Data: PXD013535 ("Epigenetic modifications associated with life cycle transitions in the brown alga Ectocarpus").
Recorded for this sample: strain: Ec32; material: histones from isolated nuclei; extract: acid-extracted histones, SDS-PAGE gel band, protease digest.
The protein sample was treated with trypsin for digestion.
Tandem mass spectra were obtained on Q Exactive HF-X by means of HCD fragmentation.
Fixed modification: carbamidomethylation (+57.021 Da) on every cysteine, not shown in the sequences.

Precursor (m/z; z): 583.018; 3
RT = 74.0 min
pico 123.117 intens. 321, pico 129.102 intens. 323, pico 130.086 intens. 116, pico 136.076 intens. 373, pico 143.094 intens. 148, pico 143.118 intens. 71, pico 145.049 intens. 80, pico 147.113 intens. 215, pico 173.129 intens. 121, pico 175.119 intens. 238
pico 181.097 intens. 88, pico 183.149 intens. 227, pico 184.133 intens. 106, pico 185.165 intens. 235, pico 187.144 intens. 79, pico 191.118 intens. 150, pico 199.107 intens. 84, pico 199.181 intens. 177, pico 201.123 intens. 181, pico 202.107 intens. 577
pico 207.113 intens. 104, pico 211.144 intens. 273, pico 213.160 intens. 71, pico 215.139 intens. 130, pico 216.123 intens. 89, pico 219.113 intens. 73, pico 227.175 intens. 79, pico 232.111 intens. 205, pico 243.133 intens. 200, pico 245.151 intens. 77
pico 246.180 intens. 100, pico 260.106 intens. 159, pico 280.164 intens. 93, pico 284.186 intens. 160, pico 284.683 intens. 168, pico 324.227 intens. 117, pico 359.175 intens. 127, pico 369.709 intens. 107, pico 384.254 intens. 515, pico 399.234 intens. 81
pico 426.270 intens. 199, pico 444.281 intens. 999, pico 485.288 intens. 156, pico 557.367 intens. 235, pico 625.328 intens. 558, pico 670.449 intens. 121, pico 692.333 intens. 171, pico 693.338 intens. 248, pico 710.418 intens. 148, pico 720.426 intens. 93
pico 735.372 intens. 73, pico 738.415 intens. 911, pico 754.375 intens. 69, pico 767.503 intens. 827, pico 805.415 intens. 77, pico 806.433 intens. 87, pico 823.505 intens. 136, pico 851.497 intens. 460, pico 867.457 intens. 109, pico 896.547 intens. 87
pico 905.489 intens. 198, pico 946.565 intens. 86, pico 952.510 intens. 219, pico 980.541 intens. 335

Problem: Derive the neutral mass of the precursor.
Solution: 1746.032 Da, from (m/z − 1.00728) × 3.

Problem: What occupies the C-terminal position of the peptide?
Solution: Lysine, i.e. K.

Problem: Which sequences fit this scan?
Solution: LREPELLEPLIPTVK
Chance of being right: 99%

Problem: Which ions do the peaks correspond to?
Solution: {"147.11": "y1 +K", "246.18": "y2 +V", "444.28": "y4 +PT", "557.37": "y5 +I", "670.45": "y6 +L", "767.50": "y7 +P", "384.25": "y7^2", "896.55": "y8 +E", "399.23": "b3 +LRE", "625.33": "b5 +PE", "738.42": "b6 +L", "369.71": "b6^2", "851.50": "b7 +L", "980.54": "b8 +E", "129.10": "y1-H2O", "130.09": "y1-NH3", "426.27": "y4-H2O", "191.12": "b3-H2O^2", "710.42": "a6", "823.51": "a7", "173.13": "internal TV-CO", "181.10": "internal PT-H2O", "183.15": "internal PL-CO", "199.11": "internal PT", "199.18": "internal LL-CO", "201.12": "internal TV", "211.14": "internal PL", "215.14": "internal EL-CO", "227.18": "internal LL", "243.13": "internal EL", "324.23": "internal PLI"}